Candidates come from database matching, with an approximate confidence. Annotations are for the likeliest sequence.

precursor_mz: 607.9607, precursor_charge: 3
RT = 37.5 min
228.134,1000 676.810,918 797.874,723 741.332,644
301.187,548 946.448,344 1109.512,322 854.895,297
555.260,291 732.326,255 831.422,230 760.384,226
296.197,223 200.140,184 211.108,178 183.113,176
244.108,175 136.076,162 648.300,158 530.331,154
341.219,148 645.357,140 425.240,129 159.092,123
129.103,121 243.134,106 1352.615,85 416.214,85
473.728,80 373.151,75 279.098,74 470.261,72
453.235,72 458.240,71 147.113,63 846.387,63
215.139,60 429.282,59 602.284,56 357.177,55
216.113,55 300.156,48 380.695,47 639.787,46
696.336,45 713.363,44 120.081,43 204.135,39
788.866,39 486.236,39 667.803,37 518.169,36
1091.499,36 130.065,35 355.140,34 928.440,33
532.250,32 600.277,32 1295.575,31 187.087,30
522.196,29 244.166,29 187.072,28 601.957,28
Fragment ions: y1 +K = 147.113 | y2 +G = 204.135 | y3 +P = 301.187 | y4 +K = 429.282 | y5 +T = 530.331 | y6 +D = 645.357 | y7 +D = 760.384 | y7++ = 380.695 | y8 +A = 831.422 | y8++ = 416.214 | y9 +D = 946.448 | y9++ = 473.728 | y10 +Y = 1109.512 | y10++ = 555.260 | y11++ +W = 648.300 | y12 +G = 1352.615 | y12++ = 676.810 | y13++ +E = 741.332 | y14++ +I = 797.874 | y14+++ = 532.250 | y15++ +N = 854.895 | b2 +LN = 228.134 | b3 +I = 341.219 | b4 +E = 470.261 | b6 +GW = 713.363 | y1-H2O = 129.103 | y9-H2O = 928.440 | y10-H2O = 1091.499 | y11-NH3++ = 639.787 | y12-H2O++ = 667.803 | y13-H2O++ = 732.326 | y14-H2O++ = 788.866 | y15-NH3++ = 846.387 | b2-NH3 = 211.108 | b4-NH3 = 453.235 | b6-NH3 = 696.336 | a2 = 200.140 | precursor-H2O+++ = 601.957 | precursor-NH3+++ = 602.284 | int(EG) = 187.072 | int(IE-CO) = 215.139 | int(GW-CO) = 216.113 | int(IE) = 243.134 | int(GW) = 244.108 | int(YD) = 279.098 | int(IEG) = 300.156 | int(EGW-H2O) = 355.140 | int(NIE) = 357.177 | int(EGW) = 373.151 | int(IEGW) = 486.236 | int(GWYD) = 522.196 | Y immonium = 136.076 | W immonium = 159.092
Plausible peptides:
#1 LNIEGWYDADDTKPGK, 0.99
PTMs: none
Precursor error: +1.2 ppm
Matched intensity: 92%
Residues whose order the peaks leave open: none

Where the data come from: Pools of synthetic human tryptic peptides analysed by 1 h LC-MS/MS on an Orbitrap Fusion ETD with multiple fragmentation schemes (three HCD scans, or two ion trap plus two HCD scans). Experimental condition: run type: standard. The technique used to fragment the peptides was HCD. The sample consists of synthetic peptides.